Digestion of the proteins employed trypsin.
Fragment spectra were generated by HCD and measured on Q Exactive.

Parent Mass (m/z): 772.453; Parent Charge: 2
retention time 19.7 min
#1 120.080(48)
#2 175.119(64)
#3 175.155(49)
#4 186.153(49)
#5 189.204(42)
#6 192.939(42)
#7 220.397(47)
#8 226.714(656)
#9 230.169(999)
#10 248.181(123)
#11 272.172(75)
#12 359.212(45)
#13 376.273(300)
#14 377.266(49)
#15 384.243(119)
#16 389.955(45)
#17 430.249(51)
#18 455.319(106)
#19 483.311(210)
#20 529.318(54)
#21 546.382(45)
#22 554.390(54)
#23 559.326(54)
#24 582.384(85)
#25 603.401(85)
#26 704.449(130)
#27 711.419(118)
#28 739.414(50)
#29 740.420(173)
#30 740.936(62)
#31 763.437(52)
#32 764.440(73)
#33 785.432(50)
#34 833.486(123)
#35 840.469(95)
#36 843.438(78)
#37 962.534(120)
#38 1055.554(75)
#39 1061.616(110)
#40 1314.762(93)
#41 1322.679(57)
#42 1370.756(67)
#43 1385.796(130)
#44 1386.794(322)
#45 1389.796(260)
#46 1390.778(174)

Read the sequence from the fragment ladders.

With m/z 772.453 and charge 2+, the precursor has a neutral mass of 1542.891 Da.

y ladder, starting at 19.018 for water plus a proton, read from the C-terminus:
y1 376.273: +357.255 = K(+229.16)
y3 546.382: +170.109 = tentatively A + V, or G + L/I, order unknown
y4 603.401: +57.019 = G
y5 704.449: +101.048 = T
y6 833.486: +129.037 = E
y7 962.534: +129.048 = E
y8 1061.616: +99.082 = V
What is left from the last y ion to MH+: 482.28 = a gap, not read here

The b ions, taken from the N-terminus, build up from a proton (1.007):
b2 384.243: +383.236 = tentatively G + P, after taking off the terminal +229.16, order unknown
b3 483.311: +99.068 = V
b4 582.384: +99.073 = V
b5 711.419: +129.035 = E
b6 840.469: +129.050 = E
b? 1055.554: +215.085 = tentatively N + T, or Q + S, order unknown
Mass difference, last b ion to MH+ minus H2O: 470.33 = tentatively K(+229.16) + L/I, order unknown

Joining the ladders at b 1055.554 and y 546.382: 57.03 = G
Joining the ladders at b 1055.554 and y 376.273: 113.08 = L/I

So far the sequence reads [383.236 Da]VVEETGGLK[TMT6plex], with masses in place of the unread parts. L = Leu or Ile.

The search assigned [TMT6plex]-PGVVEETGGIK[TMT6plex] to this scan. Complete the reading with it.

Gap 383.236 -> [TMT6plex]-PG (383.237)
Peptide mass: 1542.902 Da (calculated).

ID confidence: high
Peak annotations:
intact tag	230.169
y1	376.273
b2	384.243
a3	455.319
b3	483.311
y3	546.382
a4	554.390
b4	582.384
y4	603.401
y5	704.449
b5	711.419
precursor-18^2	763.437
y6	833.486
b6	840.469
y7	962.534
b9	1055.554
y8	1061.616